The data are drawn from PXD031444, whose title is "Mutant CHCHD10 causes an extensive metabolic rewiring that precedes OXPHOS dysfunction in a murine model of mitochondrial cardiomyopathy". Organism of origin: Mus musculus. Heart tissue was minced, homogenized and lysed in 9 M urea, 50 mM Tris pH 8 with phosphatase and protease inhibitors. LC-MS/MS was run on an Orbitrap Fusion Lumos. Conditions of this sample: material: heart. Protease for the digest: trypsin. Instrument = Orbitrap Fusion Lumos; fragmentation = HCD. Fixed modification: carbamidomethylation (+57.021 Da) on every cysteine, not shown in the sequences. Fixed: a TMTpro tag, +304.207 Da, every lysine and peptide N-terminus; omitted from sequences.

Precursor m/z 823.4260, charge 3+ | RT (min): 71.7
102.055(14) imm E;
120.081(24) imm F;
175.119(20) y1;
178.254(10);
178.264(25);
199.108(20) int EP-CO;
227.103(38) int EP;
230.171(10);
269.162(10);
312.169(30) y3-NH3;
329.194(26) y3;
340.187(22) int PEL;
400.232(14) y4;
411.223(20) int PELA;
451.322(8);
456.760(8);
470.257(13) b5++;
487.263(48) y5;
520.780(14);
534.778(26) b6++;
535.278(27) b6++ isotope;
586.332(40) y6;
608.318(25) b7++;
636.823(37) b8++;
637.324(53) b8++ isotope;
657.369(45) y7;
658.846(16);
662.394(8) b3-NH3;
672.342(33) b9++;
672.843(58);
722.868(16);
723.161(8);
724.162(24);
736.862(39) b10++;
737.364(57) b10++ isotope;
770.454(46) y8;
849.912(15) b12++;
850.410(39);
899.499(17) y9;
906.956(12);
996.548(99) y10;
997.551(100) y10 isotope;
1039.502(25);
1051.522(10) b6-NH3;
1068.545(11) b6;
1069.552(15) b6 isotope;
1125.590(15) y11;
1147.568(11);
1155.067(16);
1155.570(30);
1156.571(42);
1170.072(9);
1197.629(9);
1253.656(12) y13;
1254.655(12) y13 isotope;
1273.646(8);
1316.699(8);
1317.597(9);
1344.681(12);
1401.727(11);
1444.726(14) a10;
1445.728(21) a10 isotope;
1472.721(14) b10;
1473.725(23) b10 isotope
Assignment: RAFMEEFGAEPELAVSAPGR
How sure: almost certain, 99%
Calculated monoisotopic mass: 2467.2490 Da
Explained intensity: 71%
Cleavages seen: 14 of 19
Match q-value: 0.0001
Neutral mass: 2467.256 Da
Residues the ladder does not order: R1-E5, P18-G19